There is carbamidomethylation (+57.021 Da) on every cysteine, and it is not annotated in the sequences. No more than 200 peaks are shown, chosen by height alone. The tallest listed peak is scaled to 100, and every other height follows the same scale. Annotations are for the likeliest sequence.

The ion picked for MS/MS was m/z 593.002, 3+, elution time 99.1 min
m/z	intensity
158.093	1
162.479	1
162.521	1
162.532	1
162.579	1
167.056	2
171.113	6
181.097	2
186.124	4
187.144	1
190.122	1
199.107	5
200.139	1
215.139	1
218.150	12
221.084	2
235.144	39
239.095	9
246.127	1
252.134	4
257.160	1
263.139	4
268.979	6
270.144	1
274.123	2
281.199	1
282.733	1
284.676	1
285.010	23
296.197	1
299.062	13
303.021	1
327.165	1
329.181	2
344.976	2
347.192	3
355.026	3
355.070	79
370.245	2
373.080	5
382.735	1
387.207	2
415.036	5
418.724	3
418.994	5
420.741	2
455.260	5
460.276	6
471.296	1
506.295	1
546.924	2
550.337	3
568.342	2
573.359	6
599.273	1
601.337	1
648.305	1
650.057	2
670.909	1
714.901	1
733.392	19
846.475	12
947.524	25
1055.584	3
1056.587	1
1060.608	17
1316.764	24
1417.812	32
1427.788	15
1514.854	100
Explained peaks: 218.150 -> y2; 347.192 -> y3; 460.276 -> y4; 573.359 -> y5; 733.392 -> y6; 846.475 -> y7; 947.524 -> y8; 1060.608 -> y9; 1316.764 -> y12; 1417.812 -> y13; 1514.854 -> y14; 263.139 -> b2; 200.139 -> y2-H2O; 329.181 -> y3-H2O; 235.144 -> a2; 171.113 -> int. PT-CO; 181.097 -> int. PT-H2O; 186.124 -> int. GK; 187.144 -> int. LT-CO; 199.107 -> int. PT; 215.139 -> int. LT; 246.127 -> int. IC-CO; 252.134 -> int. PTA-H2O; 257.160 -> int. AGK; 270.144 -> int. PTA; 274.123 -> int. IC; 327.165 -> int. PTAG; 370.245 -> int. AGKL; 387.207 -> int. ICI; 455.260 -> int. PTAGK; 568.342 -> int. PTAGKL
Best hit: YVPTAGKLTICILEAK (prob. 99%)
Modifications: only the fixed ones
Monoisotopic mass: 1775.9855 Da
Matched intensity: 63%
Bonds covered: 11 of 15
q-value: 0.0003

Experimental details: The sample material stems from Carassius carassius. Experimental condition: material: brain; extract: phosphopeptides (TiO2 enrichment). Peptides were produced with trypsin as the protease. Instrument used: Q Exactive.